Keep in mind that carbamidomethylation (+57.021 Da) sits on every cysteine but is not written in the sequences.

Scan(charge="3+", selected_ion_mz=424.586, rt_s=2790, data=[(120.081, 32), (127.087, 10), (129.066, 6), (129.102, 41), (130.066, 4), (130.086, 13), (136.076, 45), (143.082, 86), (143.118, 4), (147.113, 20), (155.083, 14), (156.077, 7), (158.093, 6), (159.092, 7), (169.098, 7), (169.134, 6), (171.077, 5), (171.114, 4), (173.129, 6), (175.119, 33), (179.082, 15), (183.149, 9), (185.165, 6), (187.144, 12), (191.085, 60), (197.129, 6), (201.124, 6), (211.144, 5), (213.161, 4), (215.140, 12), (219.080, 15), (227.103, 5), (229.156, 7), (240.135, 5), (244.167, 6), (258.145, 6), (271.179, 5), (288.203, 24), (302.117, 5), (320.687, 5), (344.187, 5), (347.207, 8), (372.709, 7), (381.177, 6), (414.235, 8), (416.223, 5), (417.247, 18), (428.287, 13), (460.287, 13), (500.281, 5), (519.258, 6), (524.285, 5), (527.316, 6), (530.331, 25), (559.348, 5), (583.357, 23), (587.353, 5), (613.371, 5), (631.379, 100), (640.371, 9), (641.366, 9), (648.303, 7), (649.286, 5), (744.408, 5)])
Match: KSQLQQVLATR, 90%
Modified residues: none | Chemical formula: C54H98N18O17 | Cleavages seen: 5 of 10 | Order not shown by the fragments: K1-Q3, L4-Q6, A9-T10
Ion assignments: 158.093: y1-NH3, 175.119: y1, 271.179: y5-H2O(2+), 344.187: b3, 347.207: y3, 460.287: y4, 559.348: y5
Probable co-eluting peptide: LKGDLPEGWEK (3+), giving 147.113: y1, 414.235: b4, 519.258: y4, 527.316: b5, 648.303: y5

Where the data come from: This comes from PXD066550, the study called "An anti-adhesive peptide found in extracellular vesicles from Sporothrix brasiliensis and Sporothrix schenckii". In terms of species, the sample is from Sporothrix sp. The proteins were cleaved with trypsin. MS instrument: Orbitrap Exploris 480 | fragmentation: HCD.